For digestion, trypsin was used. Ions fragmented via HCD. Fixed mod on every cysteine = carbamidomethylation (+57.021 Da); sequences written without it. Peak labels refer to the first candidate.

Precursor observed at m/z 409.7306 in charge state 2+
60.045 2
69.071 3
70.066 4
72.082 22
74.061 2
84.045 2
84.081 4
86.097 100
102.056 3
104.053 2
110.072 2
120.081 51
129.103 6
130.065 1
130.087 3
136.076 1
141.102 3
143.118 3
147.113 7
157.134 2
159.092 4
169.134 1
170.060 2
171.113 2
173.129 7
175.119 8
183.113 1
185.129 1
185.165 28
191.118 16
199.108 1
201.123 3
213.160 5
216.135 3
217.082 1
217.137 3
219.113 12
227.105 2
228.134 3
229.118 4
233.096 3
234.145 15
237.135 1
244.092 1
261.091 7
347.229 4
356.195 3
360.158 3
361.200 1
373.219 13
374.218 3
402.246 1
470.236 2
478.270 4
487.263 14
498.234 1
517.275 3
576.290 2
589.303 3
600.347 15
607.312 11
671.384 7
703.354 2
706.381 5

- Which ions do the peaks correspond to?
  {"175.119": "y1 +R", "373.219": "y3 +PT", "487.263": "y4 +N", "600.347": "y5 +I", "671.384": "y6 +A", "219.113": "b2 +FA", "356.195": "y3-NH3", "470.236": "y4-NH3", "191.118": "a2", "157.134": "AI-CO internal", "171.113": "PT-CO internal", "185.129": "AI internal", "199.108": "PT internal", "228.134": "IN internal", "70.066": "immonium P", "74.061": "immonium T", "86.097": "immonium L/I", "120.081": "immonium F"}

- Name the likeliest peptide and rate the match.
  FAINPTR (99%)

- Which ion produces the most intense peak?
  mz=86.097; ion=immonium L/I; description=the immonium ion of leucine or isoleucine

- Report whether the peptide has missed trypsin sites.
  No, none.

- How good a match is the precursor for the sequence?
  The error is +2.5 ppm, given a calculated m/z of 409.7296.